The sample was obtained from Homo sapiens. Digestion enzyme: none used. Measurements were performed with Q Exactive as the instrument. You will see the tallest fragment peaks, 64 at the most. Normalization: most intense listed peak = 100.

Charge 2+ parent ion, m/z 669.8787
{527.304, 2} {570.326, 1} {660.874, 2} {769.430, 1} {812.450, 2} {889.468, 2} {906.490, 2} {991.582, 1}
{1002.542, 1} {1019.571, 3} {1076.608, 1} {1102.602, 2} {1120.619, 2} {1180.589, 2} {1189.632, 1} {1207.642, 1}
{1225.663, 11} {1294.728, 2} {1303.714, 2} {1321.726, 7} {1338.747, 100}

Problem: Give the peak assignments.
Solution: {"b4": 527.304, "y5": 570.326, "parent-H2O^2": 660.874, "b6": 769.430, "y7": 812.450, "b7-NH3": 889.468, "b7": 906.490, "a8": 991.582, "b8-NH3": 1002.542, "b8": 1019.571, "b9-H2O": 1102.602, "b9": 1120.619, "b10-H2O": 1189.632, "b10": 1207.642, "parent": 1338.747}

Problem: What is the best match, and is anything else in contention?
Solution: RVRDIEHLTSL (99%)